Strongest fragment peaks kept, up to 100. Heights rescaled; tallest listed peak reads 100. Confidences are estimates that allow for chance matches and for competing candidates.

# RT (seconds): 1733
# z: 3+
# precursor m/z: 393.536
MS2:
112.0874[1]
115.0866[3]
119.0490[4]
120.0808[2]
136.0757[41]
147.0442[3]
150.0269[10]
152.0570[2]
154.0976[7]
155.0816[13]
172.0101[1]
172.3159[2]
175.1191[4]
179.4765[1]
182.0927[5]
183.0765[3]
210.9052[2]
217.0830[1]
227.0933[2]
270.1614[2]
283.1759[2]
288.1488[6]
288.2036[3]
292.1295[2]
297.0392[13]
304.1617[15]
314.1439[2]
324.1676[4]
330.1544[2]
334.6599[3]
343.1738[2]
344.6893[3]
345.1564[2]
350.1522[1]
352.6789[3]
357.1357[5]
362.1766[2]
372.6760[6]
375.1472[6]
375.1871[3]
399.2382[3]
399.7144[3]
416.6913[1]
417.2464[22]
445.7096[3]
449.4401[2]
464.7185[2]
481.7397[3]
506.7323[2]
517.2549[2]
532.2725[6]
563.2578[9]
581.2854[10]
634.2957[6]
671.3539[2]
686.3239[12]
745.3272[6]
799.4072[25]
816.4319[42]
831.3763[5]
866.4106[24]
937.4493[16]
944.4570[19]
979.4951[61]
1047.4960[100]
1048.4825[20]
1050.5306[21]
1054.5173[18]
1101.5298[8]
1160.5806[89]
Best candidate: QAYQRDERL, probability 99%
Mods: none
Formula: C49H79N17O17
Bond coverage: 8 of 8
From protein: NPC intracellular cholesterol transporter 1 (NPC1, O15118)
Species: Homo sapiens
Order not shown by the fragments: none
Marked peaks:
288.2036,y2
417.2464,y3
532.2725,y4
344.6893,y5(2+)
816.4319,y6
979.4951,y7
1050.5306,y8
324.1676,b5(2+)
1047.4960,b8
399.2382,y3-18
671.3539,y5-17
799.4072,y6-17
399.7144,y6-18(2+)
481.7397,y7-17(2+)
517.2549,y8-17(2+)
182.0927,b2-18
183.0765,b2-17
345.1564,b3-18
745.3272,b6-17
372.6760,b6-18(2+)
292.1295,internal YQ
563.2578,internal YQRD
112.0874,imm(R-17)
136.0757,imm(Y)

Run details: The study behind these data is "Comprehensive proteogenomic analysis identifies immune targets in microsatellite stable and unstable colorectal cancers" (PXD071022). Sample: Homo sapiens. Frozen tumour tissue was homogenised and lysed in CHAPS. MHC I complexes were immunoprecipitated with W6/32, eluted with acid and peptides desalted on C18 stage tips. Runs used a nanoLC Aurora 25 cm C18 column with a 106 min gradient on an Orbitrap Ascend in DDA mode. Sample details: material: primary tumor tissue (rectum); clinical group: rectum adenocarcinoma; extract: HLA class I peptides (W6/32 immunoprecipitation). No protease was added before measurement. MS used: Orbitrap Ascend.